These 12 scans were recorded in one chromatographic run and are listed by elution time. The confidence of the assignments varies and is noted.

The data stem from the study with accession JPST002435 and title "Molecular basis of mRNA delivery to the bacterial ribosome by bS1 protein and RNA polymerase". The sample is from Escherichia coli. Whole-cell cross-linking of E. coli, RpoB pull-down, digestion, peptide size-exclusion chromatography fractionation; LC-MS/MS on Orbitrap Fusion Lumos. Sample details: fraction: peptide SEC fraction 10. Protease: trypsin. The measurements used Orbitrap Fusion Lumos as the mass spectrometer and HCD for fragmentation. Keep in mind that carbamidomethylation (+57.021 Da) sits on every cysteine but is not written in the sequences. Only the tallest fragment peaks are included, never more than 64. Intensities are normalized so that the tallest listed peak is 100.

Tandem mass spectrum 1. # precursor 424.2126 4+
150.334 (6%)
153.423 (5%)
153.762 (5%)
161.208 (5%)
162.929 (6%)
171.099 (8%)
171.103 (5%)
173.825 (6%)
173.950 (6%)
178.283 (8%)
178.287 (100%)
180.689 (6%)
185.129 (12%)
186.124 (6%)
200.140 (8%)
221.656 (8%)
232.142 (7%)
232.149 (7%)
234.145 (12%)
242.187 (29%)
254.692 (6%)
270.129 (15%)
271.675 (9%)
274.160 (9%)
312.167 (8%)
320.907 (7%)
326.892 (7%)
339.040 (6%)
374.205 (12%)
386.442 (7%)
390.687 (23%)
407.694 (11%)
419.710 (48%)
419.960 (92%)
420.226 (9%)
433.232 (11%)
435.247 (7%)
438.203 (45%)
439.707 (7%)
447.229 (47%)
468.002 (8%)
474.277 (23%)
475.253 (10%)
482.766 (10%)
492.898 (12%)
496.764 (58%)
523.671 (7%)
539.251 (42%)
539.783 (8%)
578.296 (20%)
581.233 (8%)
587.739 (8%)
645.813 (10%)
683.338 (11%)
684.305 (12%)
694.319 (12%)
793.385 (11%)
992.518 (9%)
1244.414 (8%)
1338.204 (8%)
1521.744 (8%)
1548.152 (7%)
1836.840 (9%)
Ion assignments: 234.15 -> y2 +SK, 438.20 -> y4 +GM(ox), 539.25 -> y5 +T, 270.13 -> y5++, 200.14 -> b2 +AK, 390.69 -> b8++, 447.23 -> b9++ +L, 992.52 -> b10 +V, 496.76 -> b10++, 578.30 -> b11++ +Y, 374.21 -> y4-CH4SO, 475.25 -> y5-CH4SO, 684.31 -> y6-H2O, 645.81 -> y12-H2O++, 419.71 -> parent-H2O++++, 419.96 -> parent-NH3++++
Call: AKDAAGHELVYTGM(ox)SK
Confidence: 90%
Also possible: -
Modified residues: oxidation on M14
Formula: C72H116N20O25S
Precursor error: +4.2 ppm
Observed mass: 1692.821 Da

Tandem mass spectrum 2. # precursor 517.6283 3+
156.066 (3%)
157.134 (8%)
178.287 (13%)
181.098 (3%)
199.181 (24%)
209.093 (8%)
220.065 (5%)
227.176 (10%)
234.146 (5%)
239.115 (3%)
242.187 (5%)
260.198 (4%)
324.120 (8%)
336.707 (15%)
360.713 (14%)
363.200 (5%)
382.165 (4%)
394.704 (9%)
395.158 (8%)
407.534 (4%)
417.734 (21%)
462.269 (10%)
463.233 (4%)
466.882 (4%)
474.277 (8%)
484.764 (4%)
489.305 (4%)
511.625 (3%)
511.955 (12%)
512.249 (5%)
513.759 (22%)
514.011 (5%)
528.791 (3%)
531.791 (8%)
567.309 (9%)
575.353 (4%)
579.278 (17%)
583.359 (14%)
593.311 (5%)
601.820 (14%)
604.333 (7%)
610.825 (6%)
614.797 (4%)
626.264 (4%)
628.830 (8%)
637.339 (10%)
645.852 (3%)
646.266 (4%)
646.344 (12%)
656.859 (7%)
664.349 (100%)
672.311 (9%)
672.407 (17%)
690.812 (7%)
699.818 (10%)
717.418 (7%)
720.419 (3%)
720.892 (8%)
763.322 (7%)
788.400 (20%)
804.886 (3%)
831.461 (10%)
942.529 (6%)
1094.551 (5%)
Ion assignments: 260.20 -> y2 +IK, 489.31 -> y5 +ASA, 604.33 -> y6 +D, 717.42 -> y7 +L, 831.46 -> y8 +N, 484.76 -> y9++ +H, 583.36 -> b5, 720.42 -> b6 +H, 360.71 -> b6++, 417.73 -> b7++ +N, 474.28 -> b8++ +L, 531.79 -> b9++ +D, 567.31 -> b10++ +A, 610.83 -> b11++ +S, 646.34 -> b12++ +A, 242.19 -> y2-H2O, 601.82 -> b11-H2O++, 637.34 -> b12-H2O++, 511.63 -> parent-H2O+++, 511.96 -> parent-NH3+++
Call: RLLAEHNLDASAIK
Confidence: 99%
Also possible: -
Modified residues: none
Formula: C67H115N21O21
Precursor error: +3.5 ppm
Observed mass: 1549.863 Da

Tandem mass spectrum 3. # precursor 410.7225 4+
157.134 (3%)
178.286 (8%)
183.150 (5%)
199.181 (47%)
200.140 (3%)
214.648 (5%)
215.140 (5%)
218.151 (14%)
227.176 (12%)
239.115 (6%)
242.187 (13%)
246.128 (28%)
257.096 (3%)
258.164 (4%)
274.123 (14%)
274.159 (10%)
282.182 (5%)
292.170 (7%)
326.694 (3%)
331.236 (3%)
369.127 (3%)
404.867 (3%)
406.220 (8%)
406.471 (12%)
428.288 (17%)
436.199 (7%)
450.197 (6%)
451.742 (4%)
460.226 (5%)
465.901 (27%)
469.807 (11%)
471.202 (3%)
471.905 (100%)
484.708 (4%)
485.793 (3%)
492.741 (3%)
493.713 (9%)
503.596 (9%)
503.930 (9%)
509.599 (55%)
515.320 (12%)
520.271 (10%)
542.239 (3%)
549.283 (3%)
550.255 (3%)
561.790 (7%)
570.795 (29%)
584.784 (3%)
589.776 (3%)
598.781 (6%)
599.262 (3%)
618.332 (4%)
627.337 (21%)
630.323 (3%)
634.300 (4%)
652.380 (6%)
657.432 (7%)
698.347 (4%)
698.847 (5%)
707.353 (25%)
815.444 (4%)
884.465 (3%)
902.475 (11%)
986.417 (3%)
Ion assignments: 218.15 -> y2 +AK, 331.24 -> y3 +I, 428.29 -> y4 +P, 214.65 -> y4++, 515.32 -> y5 +S, 258.16 -> y5++, 652.38 -> y6 +H, 326.69 -> y6++, 815.44 -> y7 +Y, 902.48 -> y8 +S, 451.74 -> y8++, 520.27 -> y9++ +H, 570.80 -> y10++ +T, 627.34 -> y11++ +I, 707.35 -> y12++ +C, 471.91 -> y12+++, 509.60 -> y13+++ +I, 227.18 -> b2 +II, 404.87 -> b10+++, 200.14 -> y2-H2O, 884.47 -> y8-H2O, 561.79 -> y10-H2O++, 618.33 -> y11-H2O++, 698.35 -> y12-H2O++, 199.18 -> a2, 406.22 -> parent-H2O++++, 215.14 -> internal IT, 239.12 -> internal TH, 246.13 -> internal IC-CO, 274.12 -> internal IC, 282.18 -> internal PIA, 406.47 -> parent-H2O++++ iso1, 698.85 -> y12-H2O++ iso1
Call: IICITHSYHSPIAK
Confidence: 99%
Also possible: -
Modified residues: only the fixed ones
Formula: C74H118N20O20S
Precursor error: +3.5 ppm
Observed mass: 1638.861 Da

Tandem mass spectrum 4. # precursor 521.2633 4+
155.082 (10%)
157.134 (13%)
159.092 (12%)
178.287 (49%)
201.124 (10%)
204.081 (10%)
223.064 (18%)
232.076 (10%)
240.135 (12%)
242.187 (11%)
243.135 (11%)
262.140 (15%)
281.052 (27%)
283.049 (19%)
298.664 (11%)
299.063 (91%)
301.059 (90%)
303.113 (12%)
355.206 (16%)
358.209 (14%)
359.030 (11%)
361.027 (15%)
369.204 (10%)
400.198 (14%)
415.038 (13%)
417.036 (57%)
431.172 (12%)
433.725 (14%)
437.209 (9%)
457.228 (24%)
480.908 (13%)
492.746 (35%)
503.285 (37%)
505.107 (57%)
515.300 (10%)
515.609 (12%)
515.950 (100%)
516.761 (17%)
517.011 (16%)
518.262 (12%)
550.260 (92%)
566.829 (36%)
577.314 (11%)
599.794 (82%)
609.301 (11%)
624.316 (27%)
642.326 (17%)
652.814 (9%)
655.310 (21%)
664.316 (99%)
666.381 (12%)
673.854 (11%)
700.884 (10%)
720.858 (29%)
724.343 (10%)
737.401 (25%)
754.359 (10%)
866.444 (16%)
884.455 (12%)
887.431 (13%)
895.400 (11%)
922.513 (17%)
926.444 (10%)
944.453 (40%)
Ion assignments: 457.23 -> y8++, 492.75 -> y9++ +A, 550.26 -> y10++ +D, 599.79 -> y11++ +V, 400.20 -> y11+++, 664.32 -> y12++ +E, 720.86 -> y13++ +L, 480.91 -> y13+++, 642.33 -> b5, 884.46 -> b7 +LE, 518.26 -> y10-CH4SO++, 655.31 -> y12-H2O++, 240.14 -> b2-H2O, 624.32 -> b5-H2O, 737.40 -> b6-H2O, 369.20 -> b6-H2O++, 866.44 -> b7-H2O, 433.73 -> b7-H2O++, 516.76 -> parent-H2O++++, 517.01 -> parent-NH3++++, 159.09 -> W immonium
Call: EKPTWLEVDAGKM(ox)EGTFK
Confidence: 90%
Also possible: -
Modified residues: oxidation on M13
Formula: C93H144N22O30S
Precursor error: +4.9 ppm
Observed mass: 2081.024 Da

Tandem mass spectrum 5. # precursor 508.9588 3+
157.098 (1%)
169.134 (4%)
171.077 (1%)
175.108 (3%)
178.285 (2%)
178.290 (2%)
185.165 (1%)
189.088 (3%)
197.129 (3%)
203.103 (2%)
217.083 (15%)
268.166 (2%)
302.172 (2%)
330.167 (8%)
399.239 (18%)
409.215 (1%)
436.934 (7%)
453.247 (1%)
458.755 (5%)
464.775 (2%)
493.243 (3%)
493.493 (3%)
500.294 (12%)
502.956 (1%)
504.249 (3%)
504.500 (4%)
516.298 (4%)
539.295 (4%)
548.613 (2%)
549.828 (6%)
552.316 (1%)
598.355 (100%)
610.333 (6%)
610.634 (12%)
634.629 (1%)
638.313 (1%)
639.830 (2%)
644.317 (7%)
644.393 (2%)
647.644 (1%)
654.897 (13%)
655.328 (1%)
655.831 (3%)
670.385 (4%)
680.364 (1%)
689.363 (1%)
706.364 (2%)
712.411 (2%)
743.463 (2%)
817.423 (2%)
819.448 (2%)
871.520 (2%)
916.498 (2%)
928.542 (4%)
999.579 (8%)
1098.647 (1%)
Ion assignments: 516.30 -> y4, 644.39 -> y5 +K, 743.46 -> y6 +V, 871.52 -> y8 +GA, 928.54 -> y9 +G, 464.78 -> y9++, 999.58 -> y10 +A, 500.29 -> y10++, 1098.65 -> y11 +V, 549.83 -> y11++, 598.36 -> y12++ +P, 654.90 -> y13++ +I, 436.93 -> y13+++, 712.41 -> y14++ +D, 217.08 -> b2 +TD, 330.17 -> b3 +I, 399.24 -> y7-NH3++, 189.09 -> a2, 302.17 -> a3, 502.96 -> parent-H2O+++, 169.13 -> internal PV-CO, 197.13 -> internal PV, 268.17 -> internal PVA, 453.25 -> internal PVAGGA
Call: TDIPVAGGAVKPLMR
Confidence: 99%
Also possible: -
Modified residues: none
Formula: C67H117N19O19S
Precursor error: +3.4 ppm
Observed mass: 1523.855 Da
Probable co-eluting peptide: RGLPDAPLEDITTK (3+), giving 539.30 -> b5, 610.33 -> b6, 706.36 -> y6, 819.45 -> y7, 916.50 -> y8

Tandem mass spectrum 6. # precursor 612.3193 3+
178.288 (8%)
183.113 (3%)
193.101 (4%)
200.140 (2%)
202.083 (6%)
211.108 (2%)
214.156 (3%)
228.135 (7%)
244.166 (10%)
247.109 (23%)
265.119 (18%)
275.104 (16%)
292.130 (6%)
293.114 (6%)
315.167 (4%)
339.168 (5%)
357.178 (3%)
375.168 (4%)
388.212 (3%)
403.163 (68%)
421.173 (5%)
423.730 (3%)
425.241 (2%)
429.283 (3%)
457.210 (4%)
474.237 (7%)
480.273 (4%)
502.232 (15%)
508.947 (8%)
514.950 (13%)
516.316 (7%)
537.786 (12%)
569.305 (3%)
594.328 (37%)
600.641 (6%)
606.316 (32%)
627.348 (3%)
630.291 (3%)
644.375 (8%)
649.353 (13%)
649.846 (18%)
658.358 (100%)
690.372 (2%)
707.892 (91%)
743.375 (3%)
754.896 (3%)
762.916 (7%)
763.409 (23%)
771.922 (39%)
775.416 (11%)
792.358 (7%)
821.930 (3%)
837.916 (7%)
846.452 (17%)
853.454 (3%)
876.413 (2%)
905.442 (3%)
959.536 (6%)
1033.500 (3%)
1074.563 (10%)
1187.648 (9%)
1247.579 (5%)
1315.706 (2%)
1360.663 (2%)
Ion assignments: 244.17 -> y2 +PK, 429.28 -> y4 +GK, 516.32 -> y5 +S, 644.38 -> y6 +Q, 775.42 -> y7 +M, 388.21 -> y7++, 846.45 -> y8 +A, 423.73 -> y8++, 959.54 -> y9 +I, 480.27 -> y9++, 1074.56 -> y10 +D, 537.79 -> y10++, 1187.65 -> y11 +L, 594.33 -> y11++, 1315.71 -> y12 +Q, 658.36 -> y12++, 707.89 -> y13++ +V, 771.92 -> y14++ +Q, 514.95 -> y14+++, 853.45 -> y15++ +Y, 569.31 -> y15+++, 293.11 -> b2 +EY, 421.17 -> b3 +Q, 876.41 -> b7, 627.35 -> y6-NH3, 649.35 -> y12-H2O++, 649.85 -> y12-NH3++, 762.92 -> y14-H2O++, 763.41 -> y14-NH3++, 275.10 -> b2-H2O, 403.16 -> b3-H2O, 502.23 -> b4-H2O, 630.29 -> b5-H2O, 743.38 -> b6-H2O, 265.12 -> a2, 606.32 -> parent-H2O+++, 200.14 -> internal QV-CO, 228.14 -> internal QV, 292.13 -> internal YQ, 357.18 -> internal QLD
Call: EYQVQLDIAMQSGKPK
Confidence: 99%
Also possible: -
Modified residues: none
Formula: C80H131N21O26S
Precursor error: +3.6 ppm
Observed mass: 1833.936 Da

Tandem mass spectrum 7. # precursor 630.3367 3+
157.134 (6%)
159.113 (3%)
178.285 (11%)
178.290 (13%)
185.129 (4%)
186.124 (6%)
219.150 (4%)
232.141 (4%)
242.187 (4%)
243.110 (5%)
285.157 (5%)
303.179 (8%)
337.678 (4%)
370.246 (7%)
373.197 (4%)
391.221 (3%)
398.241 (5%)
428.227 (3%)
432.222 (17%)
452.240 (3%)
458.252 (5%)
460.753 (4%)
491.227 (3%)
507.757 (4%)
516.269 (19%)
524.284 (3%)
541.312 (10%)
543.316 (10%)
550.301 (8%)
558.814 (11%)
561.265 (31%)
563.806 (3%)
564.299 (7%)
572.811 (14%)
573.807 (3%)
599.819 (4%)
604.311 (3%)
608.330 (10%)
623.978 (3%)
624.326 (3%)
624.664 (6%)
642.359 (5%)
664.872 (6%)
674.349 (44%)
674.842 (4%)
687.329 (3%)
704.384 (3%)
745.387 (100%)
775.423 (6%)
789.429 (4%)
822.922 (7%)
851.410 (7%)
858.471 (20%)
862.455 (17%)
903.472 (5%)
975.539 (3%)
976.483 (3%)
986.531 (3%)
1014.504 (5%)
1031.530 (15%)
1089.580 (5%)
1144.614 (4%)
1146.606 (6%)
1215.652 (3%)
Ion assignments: 232.14 -> y2 +GR, 303.18 -> y3 +A, 432.22 -> y4 +E, 561.27 -> y5 +E, 674.35 -> y6 +L, 337.68 -> y6++, 745.39 -> y7 +A, 373.20 -> y7++, 858.47 -> y8 +I, 986.53 -> y9 +Q, 624.33 -> y11++ +FN, 186.12 -> b2 +GK, 428.23 -> b4 +NQ, 541.31 -> b5 +L, 642.36 -> b6 +T, 789.43 -> b7 +F, 903.47 -> b8 +N, 452.24 -> b8++, 1031.53 -> b9 +Q, 516.27 -> b9++, 1144.61 -> b10 +I, 572.81 -> b10++, 1215.65 -> b11 +A, 608.33 -> b11++, 664.87 -> b12++ +L, 524.28 -> b5-NH3, 1014.50 -> b9-NH3, 507.76 -> b9-NH3++, 563.81 -> b10-H2O++, 564.30 -> b10-NH3++, 599.82 -> b11-NH3++, 624.66 -> parent-NH3+++, 157.13 -> internal IA-CO, 185.13 -> internal IA, 243.11 -> internal NQ, 491.23 -> internal TFNQ
Call: GKNQLTFNQIALEEAGR
Confidence: 99%
Also possible: -
Modified residues: none
Formula: C81H133N25O27
Precursor error: +4.2 ppm
Observed mass: 1887.988 Da

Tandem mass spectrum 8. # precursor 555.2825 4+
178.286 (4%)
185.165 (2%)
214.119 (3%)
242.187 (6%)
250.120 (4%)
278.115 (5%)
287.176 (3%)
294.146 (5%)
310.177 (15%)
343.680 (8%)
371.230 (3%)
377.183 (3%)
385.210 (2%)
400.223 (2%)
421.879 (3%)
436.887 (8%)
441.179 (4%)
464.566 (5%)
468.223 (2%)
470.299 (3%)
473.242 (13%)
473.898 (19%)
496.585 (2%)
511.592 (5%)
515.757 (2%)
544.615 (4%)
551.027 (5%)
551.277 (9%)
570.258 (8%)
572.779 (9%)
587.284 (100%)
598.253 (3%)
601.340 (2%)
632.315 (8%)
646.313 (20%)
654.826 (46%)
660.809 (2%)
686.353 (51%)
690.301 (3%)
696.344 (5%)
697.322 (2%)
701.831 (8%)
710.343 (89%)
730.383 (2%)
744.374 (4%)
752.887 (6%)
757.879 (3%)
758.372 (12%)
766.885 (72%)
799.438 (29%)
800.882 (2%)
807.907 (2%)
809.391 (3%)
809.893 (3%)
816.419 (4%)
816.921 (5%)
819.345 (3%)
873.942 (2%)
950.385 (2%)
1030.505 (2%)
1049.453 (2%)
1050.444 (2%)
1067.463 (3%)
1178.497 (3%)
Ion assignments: 310.18 -> y2 +YK, 473.24 -> y3 +Y, 587.28 -> y4 +N, 294.15 -> y4++, 686.35 -> y5 +V, 343.68 -> y5++, 799.44 -> y6 +L, 400.22 -> y6++, 809.39 -> y12++, 242.19 -> b2 +LK, 371.23 -> b3 +E, 470.30 -> b4 +V, 601.34 -> b5 +M, 730.38 -> b6 +E, 1030.51 -> b8 +YH, 515.76 -> b8++, 572.78 -> b9++ +N, 646.31 -> b10++ +F, 710.34 -> b11++ +Q, 473.90 -> b11+++, 766.89 -> b12++ +L, 511.59 -> b12+++, 816.42 -> b13++ +V, 544.62 -> b13+++, 570.26 -> y4-NH3, 654.83 -> y10-NH3++, 800.88 -> y12-NH3++, 701.83 -> b11-NH3++, 757.88 -> b12-H2O++, 758.37 -> b12-NH3++, 807.91 -> b13-NH3++, 551.03 -> parent-NH3++++, 214.12 -> internal VN, 250.12 -> internal NY-CO, 278.12 -> internal NY, 377.18 -> internal VNY, 441.18 -> internal NYY, 551.28 -> parent-NH3++++ iso1, 809.89 -> y12++ iso1, 816.92 -> b13++ iso1
Call: LKEVMEYHNFQLVNYYK
Confidence: 99%
Also possible: -
Modified residues: none
Formula: C104H152N24O28S
Precursor error: +3.6 ppm
Observed mass: 2217.101 Da

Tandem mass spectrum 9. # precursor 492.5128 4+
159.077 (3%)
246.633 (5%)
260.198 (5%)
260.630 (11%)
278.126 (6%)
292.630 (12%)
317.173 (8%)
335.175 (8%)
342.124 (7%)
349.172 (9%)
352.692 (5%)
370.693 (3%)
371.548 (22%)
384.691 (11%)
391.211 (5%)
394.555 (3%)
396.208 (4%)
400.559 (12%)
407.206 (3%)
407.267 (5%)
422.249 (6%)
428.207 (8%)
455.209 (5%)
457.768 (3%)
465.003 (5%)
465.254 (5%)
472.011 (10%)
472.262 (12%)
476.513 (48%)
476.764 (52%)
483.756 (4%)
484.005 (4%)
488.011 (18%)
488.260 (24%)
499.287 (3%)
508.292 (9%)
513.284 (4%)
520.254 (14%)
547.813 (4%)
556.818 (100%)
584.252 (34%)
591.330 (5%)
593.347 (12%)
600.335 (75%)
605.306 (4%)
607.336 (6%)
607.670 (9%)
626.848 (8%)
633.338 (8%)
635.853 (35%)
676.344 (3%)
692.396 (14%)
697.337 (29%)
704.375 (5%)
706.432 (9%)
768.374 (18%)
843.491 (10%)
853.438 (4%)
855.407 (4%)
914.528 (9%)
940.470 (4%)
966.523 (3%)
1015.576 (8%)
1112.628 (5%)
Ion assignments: 260.20 -> y2 +LK, 407.27 -> y3 +F, 593.35 -> y4 +W, 706.43 -> y5 +I, 843.49 -> y6 +H, 422.25 -> y6++, 914.53 -> y7 +A, 457.77 -> y7++, 1015.58 -> y8 +T, 508.29 -> y8++, 1112.63 -> y9 +P, 556.82 -> y9++, 371.55 -> y9+++, 600.34 -> y10++ +S, 400.56 -> y10+++, 635.85 -> y11++ +A, 692.40 -> y12++ +L, 607.34 -> y16+++, 342.12 -> b3 +M(ox)GH, 455.21 -> b4 +I, 584.25 -> b5 +E, 292.63 -> b5++, 697.34 -> b6 +L, 349.17 -> b6++, 768.37 -> b7 +A, 384.69 -> b7++, 855.41 -> b8 +S, 428.21 -> b8++, 499.29 -> y8-H2O++, 547.81 -> y9-H2O++, 591.33 -> y10-H2O++, 626.85 -> y11-H2O++, 278.13 -> b3-CH4SO, 391.21 -> b4-CH4SO, 520.25 -> b5-CH4SO, 633.34 -> b6-CH4SO, 704.38 -> b7-CH4SO, 476.51 -> parent-CH4SO++++, 488.01 -> parent-H2O++++, 488.26 -> parent-NH3++++, 159.08 -> internal AS, 407.21 -> internal PTAH, 476.76 -> parent-CH4SO++++ iso1, 607.67 -> y16+++ iso1
Call: M(ox)GHIELASPTAHIWFLK
Confidence: 99%
Also possible: -
Modified residues: oxidation on M1
Formula: C92H139N23O23S
Precursor error: +4.4 ppm
Observed mass: 1966.022 Da

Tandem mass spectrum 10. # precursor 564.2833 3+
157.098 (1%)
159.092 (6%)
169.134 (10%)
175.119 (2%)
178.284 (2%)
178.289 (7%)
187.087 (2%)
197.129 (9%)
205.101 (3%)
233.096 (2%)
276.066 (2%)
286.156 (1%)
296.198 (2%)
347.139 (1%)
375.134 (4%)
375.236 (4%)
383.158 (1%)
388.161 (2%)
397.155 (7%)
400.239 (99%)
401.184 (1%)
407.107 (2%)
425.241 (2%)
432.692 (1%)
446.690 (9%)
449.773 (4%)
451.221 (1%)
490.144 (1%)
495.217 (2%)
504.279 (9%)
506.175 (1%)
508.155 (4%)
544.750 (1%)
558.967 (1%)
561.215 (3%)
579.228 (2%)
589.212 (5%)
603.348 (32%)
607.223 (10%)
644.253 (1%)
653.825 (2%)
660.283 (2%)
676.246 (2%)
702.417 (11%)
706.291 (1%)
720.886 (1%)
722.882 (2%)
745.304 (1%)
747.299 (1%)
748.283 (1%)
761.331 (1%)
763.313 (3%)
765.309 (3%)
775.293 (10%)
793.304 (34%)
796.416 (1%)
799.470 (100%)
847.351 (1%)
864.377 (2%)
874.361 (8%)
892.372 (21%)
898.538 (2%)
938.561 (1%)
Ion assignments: 175.12 -> y1 +R, 375.24 -> y3 +SL, 504.28 -> y4 +E, 603.35 -> y5 +V, 702.42 -> y6 +V, 799.47 -> y7 +P, 400.24 -> y7++, 898.54 -> y8 +V, 449.77 -> y8++, 233.10 -> b2 +TM, 508.16 -> b4 +CD, 607.22 -> b5 +V, 793.30 -> b6 +W, 892.37 -> b7 +V, 490.14 -> b4-H2O, 589.21 -> b5-H2O, 775.29 -> b6-H2O, 874.36 -> b7-H2O, 205.10 -> a2, 579.23 -> a5, 765.31 -> a6, 864.38 -> a7, 169.13 -> internal VP-CO, 197.13 -> internal VP, 276.07 -> internal CD, 286.16 -> internal VW, 296.20 -> internal VPV, 375.13 -> internal CDV, 401.18 -> internal DVW, 407.11 -> internal MCD, 425.24 -> internal PVVE, 506.18 -> internal MCDV, 561.22 -> internal CDVW, 159.09 -> W immonium
Call: TMCDVWVPVVESLR
Confidence: 99%
Also possible: -
Modified residues: only the fixed ones
Formula: C74H119N19O22S2
Precursor error: +3.7 ppm
Observed mass: 1689.828 Da

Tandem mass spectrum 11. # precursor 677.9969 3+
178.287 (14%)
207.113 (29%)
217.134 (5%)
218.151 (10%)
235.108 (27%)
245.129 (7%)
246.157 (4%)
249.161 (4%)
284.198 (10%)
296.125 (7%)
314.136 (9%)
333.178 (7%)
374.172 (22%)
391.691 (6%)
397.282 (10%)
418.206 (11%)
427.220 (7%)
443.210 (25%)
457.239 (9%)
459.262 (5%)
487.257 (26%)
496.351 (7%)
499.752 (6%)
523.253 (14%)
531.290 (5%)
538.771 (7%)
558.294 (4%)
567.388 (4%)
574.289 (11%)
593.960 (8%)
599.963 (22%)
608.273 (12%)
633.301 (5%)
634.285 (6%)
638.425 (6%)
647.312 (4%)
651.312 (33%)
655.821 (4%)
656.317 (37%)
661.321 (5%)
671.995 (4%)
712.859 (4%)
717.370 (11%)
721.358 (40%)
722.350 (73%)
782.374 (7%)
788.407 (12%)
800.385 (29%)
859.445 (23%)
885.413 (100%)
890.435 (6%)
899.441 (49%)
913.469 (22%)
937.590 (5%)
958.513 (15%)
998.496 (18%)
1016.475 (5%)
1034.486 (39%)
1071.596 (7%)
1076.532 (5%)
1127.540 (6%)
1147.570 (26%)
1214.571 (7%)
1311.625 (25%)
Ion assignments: 721.36 -> y7, 800.39 -> y14++, 1214.57 -> b10, 1311.63 -> b11 +P, 647.31 -> y6-NH3, 672.00 -> parent-H2O+++
Call: TLAM(ox)IFETYQPGTTTGER
Confidence: 40%
Also possible: -
Observed mass: 2030.969 Da

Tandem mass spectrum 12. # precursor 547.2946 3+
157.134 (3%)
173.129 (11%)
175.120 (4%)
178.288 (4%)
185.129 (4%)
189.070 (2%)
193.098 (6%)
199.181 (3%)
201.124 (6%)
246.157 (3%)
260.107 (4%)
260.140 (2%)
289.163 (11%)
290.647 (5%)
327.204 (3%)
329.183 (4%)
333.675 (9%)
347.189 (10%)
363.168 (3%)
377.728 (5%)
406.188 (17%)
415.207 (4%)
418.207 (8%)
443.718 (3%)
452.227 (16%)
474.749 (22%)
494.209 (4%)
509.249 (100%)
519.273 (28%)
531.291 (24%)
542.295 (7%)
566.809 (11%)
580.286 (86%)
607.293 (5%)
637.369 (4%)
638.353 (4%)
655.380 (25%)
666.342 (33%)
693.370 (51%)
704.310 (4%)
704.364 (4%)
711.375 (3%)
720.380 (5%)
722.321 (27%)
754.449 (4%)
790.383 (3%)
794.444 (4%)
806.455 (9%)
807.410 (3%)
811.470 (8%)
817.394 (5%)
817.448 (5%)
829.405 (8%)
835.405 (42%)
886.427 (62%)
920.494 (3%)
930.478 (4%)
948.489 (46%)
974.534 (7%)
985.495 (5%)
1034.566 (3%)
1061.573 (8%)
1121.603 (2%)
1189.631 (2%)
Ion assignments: 175.12 -> y1 +R, 246.16 -> y2 +A, 406.19 -> y3 +C, 519.27 -> y4 +L, 260.14 -> y4++, 666.34 -> y5 +F, 333.68 -> y5++, 829.41 -> y6 +Y, 415.21 -> y6++, 886.43 -> y7 +G, 443.72 -> y7++, 985.50 -> y8 +V, 720.38 -> y12++, 201.12 -> b2 +SL, 329.18 -> b3 +Q, 542.30 -> b5 +VN, 655.38 -> b6 +L, 754.45 -> b7 +V, 811.47 -> b8 +G, 974.53 -> b9 +Y, 1121.60 -> b10 +F, 637.37 -> b6-H2O, 638.35 -> b6-NH3, 794.44 -> b8-NH3, 173.13 -> a2, 327.20 -> internal VNL
Call: SLQVNLVGYFLCAR
Confidence: 99%
Also possible: -
Modified residues: only the fixed ones
Formula: C74H118N20O20S
Precursor error: +4.1 ppm
Observed mass: 1638.862 Da
Probable co-eluting peptide: MGAYAIDLLLAGYGGR (3+), giving 189.07 -> b2, 260.11 -> b3, 289.16 -> y3, 452.23 -> y4, 494.21 -> b5, 509.25 -> y5, 580.29 -> y6, 607.29 -> b6, 693.37 -> y7, 722.32 -> b7, 806.46 -> y8, 835.41 -> b8, 948.49 -> b9, 1034.57 -> y10, 1061.57 -> b10, 1189.63 -> b12